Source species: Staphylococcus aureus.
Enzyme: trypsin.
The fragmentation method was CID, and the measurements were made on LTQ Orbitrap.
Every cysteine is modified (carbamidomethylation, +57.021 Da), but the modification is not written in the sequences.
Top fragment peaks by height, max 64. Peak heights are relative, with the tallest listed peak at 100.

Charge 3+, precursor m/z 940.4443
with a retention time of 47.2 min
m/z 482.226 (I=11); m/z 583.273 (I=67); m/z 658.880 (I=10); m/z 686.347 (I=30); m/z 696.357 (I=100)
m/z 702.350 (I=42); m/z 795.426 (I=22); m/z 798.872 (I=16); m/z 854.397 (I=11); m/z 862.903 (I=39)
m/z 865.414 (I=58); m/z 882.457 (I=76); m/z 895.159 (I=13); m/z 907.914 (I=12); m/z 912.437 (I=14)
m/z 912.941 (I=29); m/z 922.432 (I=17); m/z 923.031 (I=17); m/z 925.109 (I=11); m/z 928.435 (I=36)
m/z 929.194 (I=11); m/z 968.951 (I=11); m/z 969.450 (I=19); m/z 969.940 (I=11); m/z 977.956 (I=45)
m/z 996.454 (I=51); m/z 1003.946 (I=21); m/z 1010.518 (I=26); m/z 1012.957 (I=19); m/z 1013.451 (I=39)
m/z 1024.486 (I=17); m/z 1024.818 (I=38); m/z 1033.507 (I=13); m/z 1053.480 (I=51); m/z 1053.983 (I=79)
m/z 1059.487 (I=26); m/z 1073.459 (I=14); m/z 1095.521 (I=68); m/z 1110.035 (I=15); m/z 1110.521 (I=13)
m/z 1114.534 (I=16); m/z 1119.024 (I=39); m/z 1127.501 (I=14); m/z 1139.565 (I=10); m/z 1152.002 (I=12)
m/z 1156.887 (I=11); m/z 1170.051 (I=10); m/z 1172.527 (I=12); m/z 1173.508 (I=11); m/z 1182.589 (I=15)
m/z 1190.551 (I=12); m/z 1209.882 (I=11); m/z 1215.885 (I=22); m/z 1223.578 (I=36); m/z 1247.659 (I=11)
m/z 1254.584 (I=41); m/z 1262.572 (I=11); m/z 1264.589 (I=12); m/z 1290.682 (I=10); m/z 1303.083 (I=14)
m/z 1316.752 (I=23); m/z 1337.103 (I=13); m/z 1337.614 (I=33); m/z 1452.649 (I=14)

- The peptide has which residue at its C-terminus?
  Residue: lysine (K).

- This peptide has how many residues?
  Peptide length = 25 residues.

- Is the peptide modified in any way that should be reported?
  Yes, the peptide bears oxidation on M5.

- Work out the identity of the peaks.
  482.226	y4
583.273	y5 +T
696.357	y6 +I
795.426	y7 +V
882.457	y8 +S
1010.518	y9 +Q
1139.565	y10 +E
1254.584	y11 +D
798.872	y14^2 +NDL
862.903	y15^2 +Q
912.437	y16^2 +V
977.956	y17^2 +M
1059.487	y18^2 +Y
702.350	b7
865.414	b8 +Y
996.454	b9 +M
1095.521	b10 +V
1223.578	b11 +Q
1337.614	b12 +N
1452.649	b13 +D
854.397	y15-17^2
968.951	y17-18^2
969.450	y17-17^2
912.941	y16^2 iso1

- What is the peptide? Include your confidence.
    VVGDM(ox)ALYMVQNDLDEQSVITDGYK - very high, 99%